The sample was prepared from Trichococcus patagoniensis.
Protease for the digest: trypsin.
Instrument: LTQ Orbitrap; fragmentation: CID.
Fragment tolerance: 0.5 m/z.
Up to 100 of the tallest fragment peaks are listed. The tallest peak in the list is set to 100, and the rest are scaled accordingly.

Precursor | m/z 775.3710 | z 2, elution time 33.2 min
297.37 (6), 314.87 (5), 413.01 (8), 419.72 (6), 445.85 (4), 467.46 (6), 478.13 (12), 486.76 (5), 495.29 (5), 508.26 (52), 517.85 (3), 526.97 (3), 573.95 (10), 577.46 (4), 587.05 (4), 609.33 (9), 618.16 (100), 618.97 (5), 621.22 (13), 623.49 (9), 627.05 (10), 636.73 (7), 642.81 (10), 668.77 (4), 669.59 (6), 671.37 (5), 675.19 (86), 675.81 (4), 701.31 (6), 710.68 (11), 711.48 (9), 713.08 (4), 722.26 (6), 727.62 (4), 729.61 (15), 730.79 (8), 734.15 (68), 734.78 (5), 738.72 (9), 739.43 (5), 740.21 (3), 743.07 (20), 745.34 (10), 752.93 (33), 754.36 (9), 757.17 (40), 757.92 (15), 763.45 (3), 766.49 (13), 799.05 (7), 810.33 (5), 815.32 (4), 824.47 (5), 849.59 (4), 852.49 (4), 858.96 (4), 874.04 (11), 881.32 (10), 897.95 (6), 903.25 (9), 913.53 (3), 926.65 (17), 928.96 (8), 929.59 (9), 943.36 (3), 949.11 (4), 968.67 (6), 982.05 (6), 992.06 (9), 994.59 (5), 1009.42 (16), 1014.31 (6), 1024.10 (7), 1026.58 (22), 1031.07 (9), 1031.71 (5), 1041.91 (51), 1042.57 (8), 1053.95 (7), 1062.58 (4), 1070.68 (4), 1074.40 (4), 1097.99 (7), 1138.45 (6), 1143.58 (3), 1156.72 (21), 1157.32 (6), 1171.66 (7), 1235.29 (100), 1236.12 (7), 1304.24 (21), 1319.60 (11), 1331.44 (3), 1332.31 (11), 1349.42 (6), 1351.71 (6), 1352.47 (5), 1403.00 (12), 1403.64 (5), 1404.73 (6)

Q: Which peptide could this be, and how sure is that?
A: AENPEQM(+15.99)LIDM(+15.99)VK (99%)

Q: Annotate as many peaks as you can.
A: 314.87 -> b3, 508.26 -> y4, 609.33 -> y10-H2O 2+, 618.16 -> y10 2+, 621.22 -> y5, 675.19 -> y11 2+, 734.15 -> y6, 766.49 -> parent-H2O 2+, 799.05 -> b7-NH3, 881.32 -> y7, 1009.42 -> y8, 1138.45 -> y9, 1157.32 -> b10, 1235.29 -> y10, 1236.12 -> y10 13C, 1304.24 -> b11, 1331.44 -> y11-H2O, 1349.42 -> y11, 1403.64 -> b12

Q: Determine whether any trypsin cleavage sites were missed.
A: None were missed.

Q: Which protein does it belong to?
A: Triosephosphate isomerase (C8U37_11143, A0A2T5IJF8), residues 209 to 221.

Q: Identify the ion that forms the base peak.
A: The ion y10 gives the peak at m/z 1235.29; it corresponds to the last 10 residues (PEQMLIDMVK), charge 1+.

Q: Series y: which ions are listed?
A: y4, y5, y6, y7, y8, y9, y10 and y11.